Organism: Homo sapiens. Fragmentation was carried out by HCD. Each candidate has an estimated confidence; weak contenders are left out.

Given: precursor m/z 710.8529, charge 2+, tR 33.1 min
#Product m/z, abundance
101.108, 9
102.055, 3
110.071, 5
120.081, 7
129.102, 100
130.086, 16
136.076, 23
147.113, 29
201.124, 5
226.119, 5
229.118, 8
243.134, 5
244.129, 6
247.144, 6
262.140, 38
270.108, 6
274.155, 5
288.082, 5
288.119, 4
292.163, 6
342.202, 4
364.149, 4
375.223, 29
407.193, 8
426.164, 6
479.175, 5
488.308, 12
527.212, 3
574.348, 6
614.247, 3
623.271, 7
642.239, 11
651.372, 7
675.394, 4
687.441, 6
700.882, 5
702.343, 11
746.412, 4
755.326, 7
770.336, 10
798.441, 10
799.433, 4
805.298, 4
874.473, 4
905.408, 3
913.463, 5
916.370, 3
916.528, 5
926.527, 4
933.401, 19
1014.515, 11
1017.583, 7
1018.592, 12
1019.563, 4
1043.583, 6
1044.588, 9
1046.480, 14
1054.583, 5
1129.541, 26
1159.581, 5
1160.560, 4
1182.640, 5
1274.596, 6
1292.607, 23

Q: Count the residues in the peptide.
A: Number of residues: 11.

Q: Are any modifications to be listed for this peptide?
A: Nope.

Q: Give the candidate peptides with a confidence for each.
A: KYDTDFYILDK
Estimated confidence: secure, 99%
Runners-up: none

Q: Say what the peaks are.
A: 147.113 (y1 +K), 262.140 (y2 +D), 375.223 (y3 +L), 488.308 (y4 +I), 651.372 (y5 +Y), 798.441 (y6 +F), 913.463 (y7 +D), 1014.515 (y8 +T), 1129.541 (y9 +D), 1292.607 (y10 +Y), 292.163 (b2 +KY), 407.193 (b3 +D), 623.271 (b5 +TD), 770.336 (b6 +F), 933.401 (b7 +Y), 1046.480 (b8 +I), 1274.596 (b10 +LD), 129.102 (y1-H2O), 130.086 (y1-NH3), 244.129 (y2-H2O), 274.155 (b2-H2O), 916.370 (b7-NH3), 101.108 (a1), 905.408 (a7), 702.343 (precursor-NH3^2), 201.124 (int LD-CO), 229.118 (int LD), 342.202 (int ILD), 364.149 (int TDF), 426.164 (int DFY), 479.175 (int DTDF), 527.212 (int TDFY), 120.081 (imm F), 136.076 (imm Y)